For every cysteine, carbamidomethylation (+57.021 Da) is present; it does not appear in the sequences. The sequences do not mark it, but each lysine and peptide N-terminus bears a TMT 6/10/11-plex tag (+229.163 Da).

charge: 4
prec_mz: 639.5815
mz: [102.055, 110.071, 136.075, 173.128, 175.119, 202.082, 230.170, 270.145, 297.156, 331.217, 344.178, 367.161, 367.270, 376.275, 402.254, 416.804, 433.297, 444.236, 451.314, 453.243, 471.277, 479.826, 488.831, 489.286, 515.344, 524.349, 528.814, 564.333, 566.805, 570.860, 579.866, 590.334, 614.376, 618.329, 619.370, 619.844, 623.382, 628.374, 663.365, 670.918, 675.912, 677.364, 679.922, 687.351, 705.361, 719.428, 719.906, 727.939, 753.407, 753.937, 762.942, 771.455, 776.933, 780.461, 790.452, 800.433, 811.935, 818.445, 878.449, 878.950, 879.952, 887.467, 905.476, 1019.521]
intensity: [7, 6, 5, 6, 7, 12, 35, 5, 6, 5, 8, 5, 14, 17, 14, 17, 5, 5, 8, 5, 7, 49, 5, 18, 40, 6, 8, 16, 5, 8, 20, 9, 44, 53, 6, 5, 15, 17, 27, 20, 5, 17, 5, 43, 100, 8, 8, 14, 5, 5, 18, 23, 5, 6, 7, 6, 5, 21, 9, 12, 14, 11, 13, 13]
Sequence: TASESISNLS(ph)EAGS(ph)VKK, probability 99%
Modifications: phosphorylation on S10 and phosphorylation on S14; Precursor error: +2.6 ppm; Explained intensity: 66%; Cleavages seen: 13 of 16; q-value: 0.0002; Precursor neutral mass: 2554.297 Da
Fragment annotation:
ion	m/z
b5	705.36
b4	618.33
y5-98^2	479.83
b5-18	687.35
y6-98^2	515.34
whole tag	230.17
y8-98^2	663.37
b6	818.45
y7-98^2	579.87
b3	489.29
y3^2	416.80
y1	376.28
a5	677.36
y6^2	564.33
y2^2	367.27
b2	402.25
b8	1019.52
b7	905.48
int SN	202.08
b7-18	887.47
a4	590.33
y4-98^2	451.31
y5^2	528.81
y9-98^2	719.91
a6	790.45
Imm-E	102.06
b3-18	471.28
b6-18	800.43
y10-98^2	776.93
y7-18^2	619.84
b1	331.22

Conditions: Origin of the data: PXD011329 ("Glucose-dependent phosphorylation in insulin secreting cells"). In terms of species, the sample is from Rattus norvegicus. Sample details: strain: INS-1E; material: cell lysate; medium: Krebs-Ringer bicarbonate HEPES buffer; extract: TiO2 phosphopeptide-enriched; multiplexed conditions: high glucose 16.7 mM and low glucose 2.5 mM at 5, 30 and 60 min. The digesting enzyme was trypsin. Instrument used: LTQ Orbitrap Elite.